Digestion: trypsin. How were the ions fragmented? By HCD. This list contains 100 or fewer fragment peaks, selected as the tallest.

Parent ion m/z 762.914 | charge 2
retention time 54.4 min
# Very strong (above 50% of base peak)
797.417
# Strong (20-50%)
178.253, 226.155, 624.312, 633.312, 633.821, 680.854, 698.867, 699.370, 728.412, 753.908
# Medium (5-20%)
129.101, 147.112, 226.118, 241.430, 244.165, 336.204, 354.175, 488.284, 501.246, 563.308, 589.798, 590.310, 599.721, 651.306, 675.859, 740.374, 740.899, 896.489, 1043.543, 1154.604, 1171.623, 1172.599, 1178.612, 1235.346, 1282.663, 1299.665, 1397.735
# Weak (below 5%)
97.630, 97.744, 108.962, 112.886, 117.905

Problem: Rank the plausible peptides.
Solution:
1. KPQQFVPHSESIK (prob. 0.99)

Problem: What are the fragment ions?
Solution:
147.112 → y1+
563.308 → y5+
797.417 → y7+
896.489 → y8+
1043.543 → y9+
1171.623 → y10+
1299.665 → y11+
698.867 → y12++
226.155 → b2+
728.412 → b6+
1178.612 → b10+
589.798 → b10++
633.312 → b11++
129.101 → y1-H2O+
1154.604 → y10-NH3+
1282.663 → y11-NH3+
336.204 → b3-H2O+
624.312 → b11-H2O++
680.854 → b12-H2O++
753.908 → precursor-H2O++
226.118 → internal PQ
354.175 → internal PQQ
501.246 → internal PQQF
651.306 → internal PHSESI
699.370 → y12++ iso1

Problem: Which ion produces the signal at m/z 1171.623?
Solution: m/z 1171.623 is due to y10+, that is, the last 10 residues (QFVPHSESIK), charge 1+.